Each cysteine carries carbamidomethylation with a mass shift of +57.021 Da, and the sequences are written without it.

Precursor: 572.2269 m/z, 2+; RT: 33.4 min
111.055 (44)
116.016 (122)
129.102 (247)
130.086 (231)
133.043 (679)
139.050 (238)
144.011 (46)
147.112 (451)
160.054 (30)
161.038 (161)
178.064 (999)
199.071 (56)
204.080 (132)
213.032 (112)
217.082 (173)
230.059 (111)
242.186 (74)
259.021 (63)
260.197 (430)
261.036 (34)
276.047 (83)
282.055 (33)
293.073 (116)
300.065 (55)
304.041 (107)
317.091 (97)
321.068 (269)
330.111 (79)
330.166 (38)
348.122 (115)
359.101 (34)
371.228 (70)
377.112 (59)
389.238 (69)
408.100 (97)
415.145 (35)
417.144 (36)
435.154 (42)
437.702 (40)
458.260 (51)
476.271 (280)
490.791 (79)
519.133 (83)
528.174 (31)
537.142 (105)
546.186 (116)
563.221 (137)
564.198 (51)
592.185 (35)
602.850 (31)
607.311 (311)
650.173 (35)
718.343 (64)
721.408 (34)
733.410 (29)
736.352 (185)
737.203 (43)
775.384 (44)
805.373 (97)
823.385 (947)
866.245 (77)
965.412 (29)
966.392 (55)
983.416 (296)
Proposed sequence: CCSEMSELK 0.99
Monoisotopic mass: 1142.4406 Da
Mass error: -1.2 ppm
Bonds covered: 8 of 8
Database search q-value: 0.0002
Stretches of unproven order: none
Identified fragments: 129.102 [y1-H2O], 130.086 [y1-NH3], 133.043 [a1], 147.112 [y1], 199.071 [internal SE-H2O], 217.082 [internal SE], 242.186 [y2-H2O], 260.197 [y2], 293.073 [a2], 321.068 [b2], 330.111 [internal SEM-H2O], 330.166 [internal SEL], 348.122 [internal SEM], 359.101 [internal CSE-H2O], 371.228 [y3-H2O], 377.112 [internal CSE], 389.238 [y3], 408.100 [b3], 435.154 [internal SEMS], 458.260 [y4-H2O], 476.271 [y4], 519.133 [b4-H2O], 537.142 [b4], 563.221 [parent-H2O²⁺], 607.311 [y5], 650.173 [b5-H2O], 718.343 [y6-H2O], 736.352 [y6], 737.203 [b6-H2O], 805.373 [y7-H2O], 823.385 [y7], 866.245 [b7-H2O], 965.412 [y8-H2O], 966.392 [y8-NH3], 983.416 [y8]

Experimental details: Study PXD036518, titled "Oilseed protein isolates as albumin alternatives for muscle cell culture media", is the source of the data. Recorded for this sample: organism: Glycine max; material: soybean protein isolate; extract: alkaline extraction, acid precipitation, soluble at pH 7.2, ultrafiltration 3 kDa. Protease for the digest: trypsin. Fragmentation was carried out by HCD, with Orbitrap Exploris 480 as the instrument.